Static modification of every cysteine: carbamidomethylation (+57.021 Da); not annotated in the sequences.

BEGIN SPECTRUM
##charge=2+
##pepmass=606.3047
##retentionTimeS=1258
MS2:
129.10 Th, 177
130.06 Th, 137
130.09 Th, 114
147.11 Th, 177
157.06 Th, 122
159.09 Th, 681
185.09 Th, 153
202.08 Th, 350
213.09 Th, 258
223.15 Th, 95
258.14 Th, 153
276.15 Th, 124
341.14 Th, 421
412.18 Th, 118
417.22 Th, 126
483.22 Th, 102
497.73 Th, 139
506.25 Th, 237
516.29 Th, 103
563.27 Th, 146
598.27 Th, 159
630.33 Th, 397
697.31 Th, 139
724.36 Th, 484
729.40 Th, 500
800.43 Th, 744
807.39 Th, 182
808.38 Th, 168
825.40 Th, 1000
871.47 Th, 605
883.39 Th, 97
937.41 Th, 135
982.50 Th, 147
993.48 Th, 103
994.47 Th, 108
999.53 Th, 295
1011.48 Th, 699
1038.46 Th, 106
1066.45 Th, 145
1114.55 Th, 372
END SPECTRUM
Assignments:
ion	m/z
y3 +QNR	417.22
y4 +V	516.29
y5 +N	630.33
y6 +V	729.40
y7 +A	800.43
y8 +A	871.47
y9 +Q	999.53
y10 +D	1114.55
b2 +PD	213.09
b3 +Q	341.14
b4 +A	412.18
b5 +A	483.22
y9-NH3	982.50
a2	185.09
Candidates:
1. PDQAAVNVQNR	99%
Precursor error: -8.7 ppm
Matched intensity: 41%
Protein's organism: Flavobacterium johnsoniae
Precursor neutral mass: 1210.595 Da
Order taken from the database: Q9-R11

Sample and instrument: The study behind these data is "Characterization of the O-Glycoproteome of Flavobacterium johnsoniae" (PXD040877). Organism(s): Flavobacterium johnsoniae UW101. Conditions of this sample: strain: UW101; material: soluble fraction; extract: SDS-PAGE gel bands, trypsin digest. Peptides were produced with trypsin as the protease. Instrument = Orbitrap Fusion Lumos.